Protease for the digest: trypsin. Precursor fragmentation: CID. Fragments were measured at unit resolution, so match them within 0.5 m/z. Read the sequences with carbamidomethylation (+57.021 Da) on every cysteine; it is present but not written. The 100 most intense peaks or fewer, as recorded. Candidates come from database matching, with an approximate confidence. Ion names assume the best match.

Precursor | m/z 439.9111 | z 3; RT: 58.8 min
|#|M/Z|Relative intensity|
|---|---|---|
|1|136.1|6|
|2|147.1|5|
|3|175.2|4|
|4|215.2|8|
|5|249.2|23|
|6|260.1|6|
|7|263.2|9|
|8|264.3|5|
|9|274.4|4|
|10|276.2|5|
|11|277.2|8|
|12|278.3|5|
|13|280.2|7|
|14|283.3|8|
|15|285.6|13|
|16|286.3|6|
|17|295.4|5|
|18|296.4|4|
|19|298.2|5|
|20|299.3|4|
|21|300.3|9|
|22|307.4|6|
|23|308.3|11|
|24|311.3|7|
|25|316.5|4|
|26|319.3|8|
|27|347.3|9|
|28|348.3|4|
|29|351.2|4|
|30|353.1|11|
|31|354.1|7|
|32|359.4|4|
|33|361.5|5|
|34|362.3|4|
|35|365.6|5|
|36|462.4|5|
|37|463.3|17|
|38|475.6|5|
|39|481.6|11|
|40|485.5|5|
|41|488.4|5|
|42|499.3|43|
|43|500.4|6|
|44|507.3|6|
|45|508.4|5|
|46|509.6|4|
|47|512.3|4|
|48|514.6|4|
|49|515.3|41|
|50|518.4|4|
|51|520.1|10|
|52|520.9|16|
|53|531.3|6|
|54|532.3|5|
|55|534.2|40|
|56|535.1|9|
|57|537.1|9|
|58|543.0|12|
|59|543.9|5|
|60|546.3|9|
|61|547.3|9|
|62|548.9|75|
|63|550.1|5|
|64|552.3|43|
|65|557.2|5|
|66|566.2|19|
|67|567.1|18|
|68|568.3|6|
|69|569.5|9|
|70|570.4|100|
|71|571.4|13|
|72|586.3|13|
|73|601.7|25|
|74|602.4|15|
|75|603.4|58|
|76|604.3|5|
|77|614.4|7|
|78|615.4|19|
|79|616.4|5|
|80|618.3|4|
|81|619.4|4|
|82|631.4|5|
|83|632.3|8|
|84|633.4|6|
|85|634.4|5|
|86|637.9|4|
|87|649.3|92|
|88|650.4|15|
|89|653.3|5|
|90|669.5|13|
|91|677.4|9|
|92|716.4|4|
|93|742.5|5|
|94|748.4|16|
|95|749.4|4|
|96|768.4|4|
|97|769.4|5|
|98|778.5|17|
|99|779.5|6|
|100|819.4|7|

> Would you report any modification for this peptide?
No, none.

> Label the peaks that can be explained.
147.1 (y1), 463.3 (y4), 534.2 (y5), 649.3 (y6), 748.4 (y7), 819.4 (y8), 499.3 (b5), 570.4 (b6), 285.6 (b6 2+), 669.5 (b7), 520.9 (b11 2+), 586.3 (b12 2+ or y12-H2O 2+), 500.4 (b5 13C), 535.1 (y5 13C), 571.4 (b6 13C), 650.4 (y6 13C), 749.4 (y7 13C)

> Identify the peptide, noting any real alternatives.
KGTVIAVDANAMK, probability 0.99

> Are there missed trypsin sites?
The missed-cleavage count is 1, with no cut after K1.

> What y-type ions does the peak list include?
y1, y4, y5, y6, y7 and y8.

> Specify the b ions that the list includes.
b5, b6, b7 and b11.